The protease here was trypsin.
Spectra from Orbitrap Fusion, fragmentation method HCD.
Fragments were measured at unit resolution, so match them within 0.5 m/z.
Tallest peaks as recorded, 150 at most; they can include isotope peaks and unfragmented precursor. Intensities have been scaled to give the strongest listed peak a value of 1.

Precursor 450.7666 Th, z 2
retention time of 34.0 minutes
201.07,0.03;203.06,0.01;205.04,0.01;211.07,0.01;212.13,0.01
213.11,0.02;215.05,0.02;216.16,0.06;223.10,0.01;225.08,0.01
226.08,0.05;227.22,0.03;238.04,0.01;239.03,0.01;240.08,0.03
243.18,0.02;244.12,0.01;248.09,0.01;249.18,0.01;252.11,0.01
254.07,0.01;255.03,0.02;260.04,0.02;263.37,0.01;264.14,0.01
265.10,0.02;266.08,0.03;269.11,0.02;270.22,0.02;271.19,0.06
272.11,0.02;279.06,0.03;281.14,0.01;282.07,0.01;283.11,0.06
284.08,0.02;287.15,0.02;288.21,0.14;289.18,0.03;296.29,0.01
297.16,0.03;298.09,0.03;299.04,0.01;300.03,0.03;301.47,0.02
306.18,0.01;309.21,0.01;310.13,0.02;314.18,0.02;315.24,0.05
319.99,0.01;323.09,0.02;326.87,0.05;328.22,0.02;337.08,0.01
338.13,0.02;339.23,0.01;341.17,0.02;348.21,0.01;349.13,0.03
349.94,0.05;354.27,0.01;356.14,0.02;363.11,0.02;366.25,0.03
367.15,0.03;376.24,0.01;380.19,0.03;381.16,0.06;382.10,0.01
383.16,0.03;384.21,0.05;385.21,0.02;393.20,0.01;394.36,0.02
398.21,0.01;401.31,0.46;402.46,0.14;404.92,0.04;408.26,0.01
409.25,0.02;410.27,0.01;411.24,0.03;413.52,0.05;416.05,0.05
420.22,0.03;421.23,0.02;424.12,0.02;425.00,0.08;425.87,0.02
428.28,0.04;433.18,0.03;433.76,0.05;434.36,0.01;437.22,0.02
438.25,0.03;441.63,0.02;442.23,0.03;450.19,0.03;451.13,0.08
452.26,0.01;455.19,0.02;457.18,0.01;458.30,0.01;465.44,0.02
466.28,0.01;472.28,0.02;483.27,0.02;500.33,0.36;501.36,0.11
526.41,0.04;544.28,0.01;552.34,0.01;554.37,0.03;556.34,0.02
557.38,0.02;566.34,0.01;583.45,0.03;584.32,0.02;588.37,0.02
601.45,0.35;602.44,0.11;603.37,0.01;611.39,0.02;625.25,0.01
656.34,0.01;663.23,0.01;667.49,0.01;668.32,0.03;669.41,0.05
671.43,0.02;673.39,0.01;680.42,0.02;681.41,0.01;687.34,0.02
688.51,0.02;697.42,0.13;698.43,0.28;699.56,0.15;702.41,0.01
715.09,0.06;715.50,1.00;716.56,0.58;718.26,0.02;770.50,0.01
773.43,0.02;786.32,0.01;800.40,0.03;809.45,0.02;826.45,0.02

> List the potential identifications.
GQNTVLLR 98%

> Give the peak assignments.
271.19 y2-NH3 | 283.11 b3-NH3 | 288.21 y2 | 383.16 b4-H2O | 401.31 y3 | 402.46 y3 13C | 500.33 y4 | 501.36 y4 13C | 583.45 y5-H2O | 584.32 y5-H2O 13C | 601.45 y5 | 602.44 y5 13C | 697.42 y6-H2O | 698.43 y6-NH3 or a7 | 715.50 y6 | 716.56 y6 13C

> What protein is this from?
Large ribosomal subunit protein eL18y (RPL18B, P42791), residues 132 to 139; the same sequence is also encoded elsewhere (other genes: 4).

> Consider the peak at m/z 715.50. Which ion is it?
At m/z 715.50 the ion is y6, which denotes the last 6 residues (NTVLLR), charge 1+.